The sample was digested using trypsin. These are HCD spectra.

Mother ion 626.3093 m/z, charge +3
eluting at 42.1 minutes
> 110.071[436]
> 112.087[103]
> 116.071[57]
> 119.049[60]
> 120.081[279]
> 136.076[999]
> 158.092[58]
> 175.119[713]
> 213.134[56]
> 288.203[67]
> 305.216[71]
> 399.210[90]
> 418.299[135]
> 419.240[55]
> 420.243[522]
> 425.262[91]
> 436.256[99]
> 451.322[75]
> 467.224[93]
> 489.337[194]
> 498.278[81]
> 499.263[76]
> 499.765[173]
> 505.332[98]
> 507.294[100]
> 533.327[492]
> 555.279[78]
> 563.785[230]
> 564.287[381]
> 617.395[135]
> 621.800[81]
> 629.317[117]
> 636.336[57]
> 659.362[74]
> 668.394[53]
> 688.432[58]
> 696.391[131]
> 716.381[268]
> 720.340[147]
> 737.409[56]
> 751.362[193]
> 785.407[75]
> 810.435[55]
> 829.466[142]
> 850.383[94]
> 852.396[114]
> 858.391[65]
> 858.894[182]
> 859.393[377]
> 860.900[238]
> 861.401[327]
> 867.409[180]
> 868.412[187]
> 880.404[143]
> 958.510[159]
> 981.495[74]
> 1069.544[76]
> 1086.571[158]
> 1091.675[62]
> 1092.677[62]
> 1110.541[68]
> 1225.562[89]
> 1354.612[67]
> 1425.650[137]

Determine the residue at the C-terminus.
Arginine [R].

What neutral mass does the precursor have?
1875.906 Da, calculated as (m/z − 1.00728) × 3.

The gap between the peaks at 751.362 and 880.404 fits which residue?
The distance between the peaks is 129.042, which fits the residue mass of glutamate (E), 129.043.

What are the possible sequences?
(+304.21)-MAEDELFNRYER, 99%

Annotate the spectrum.
immonium R-NH3 at 112.087; immonium F at 120.081; immonium Y at 136.076; y1-NH3 at 158.092; y1 at 175.119; tag ion at 305.216; b1 at 436.256; y3 at 467.224; y7++ at 499.263; b2 at 507.294; y8++ at 563.785; b3 at 636.336; y5-NH3 at 720.340; b4 at 751.362; y6-NH3 at 867.409; y6-NH3 isotope at 868.412; b5 at 880.404
Likely interfering peptide: (+304.21)-DLYNQDDNHQELGSFHIR/4 at m/z 627.06, with y2 at 288.203; y3 at 425.262; b2 at 533.327; y5 at 659.362; b3 at 696.391; y6 at 716.381; b4 at 810.435; y7 at 829.466; y8 at 958.510; y9 at 1086.571